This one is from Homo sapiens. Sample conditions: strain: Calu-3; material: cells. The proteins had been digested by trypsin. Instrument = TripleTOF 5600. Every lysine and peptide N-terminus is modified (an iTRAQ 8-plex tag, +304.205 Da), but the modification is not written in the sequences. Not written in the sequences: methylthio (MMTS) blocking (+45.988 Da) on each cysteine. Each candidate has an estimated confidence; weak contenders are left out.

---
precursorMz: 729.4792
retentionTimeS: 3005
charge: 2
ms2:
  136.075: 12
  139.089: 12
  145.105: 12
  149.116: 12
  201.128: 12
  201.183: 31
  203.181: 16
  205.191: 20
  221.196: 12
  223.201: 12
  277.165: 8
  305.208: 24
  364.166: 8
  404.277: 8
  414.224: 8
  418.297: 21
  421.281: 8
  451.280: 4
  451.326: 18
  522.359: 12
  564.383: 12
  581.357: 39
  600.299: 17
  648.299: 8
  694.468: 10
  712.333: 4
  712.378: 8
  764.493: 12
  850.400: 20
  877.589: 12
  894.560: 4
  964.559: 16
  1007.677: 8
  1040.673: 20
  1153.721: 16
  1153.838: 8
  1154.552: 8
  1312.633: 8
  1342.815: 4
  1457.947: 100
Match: IYISLLK
Assignment confidence: 0.90
Also possible: nothing close
Modifications: only the fixed ones
Formula: C56[13C]14H120N14[15N]2O16
Precursor error: -2.8 ppm
Explained intensity: 38%
Backbone bonds with an ion: 4 of 6
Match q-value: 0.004
From protein: Catenin delta-1 (CTNND1, O60716)
Taxon: Homo sapiens
Order not fixed by the main ion series: I3-L5
Assignments: 451.326 y1 | 877.589 y5 | 1040.673 y6 | 418.297 b1 | 581.357 b2 | 894.560 b5 | 1457.947 p | 136.075 Imm-Y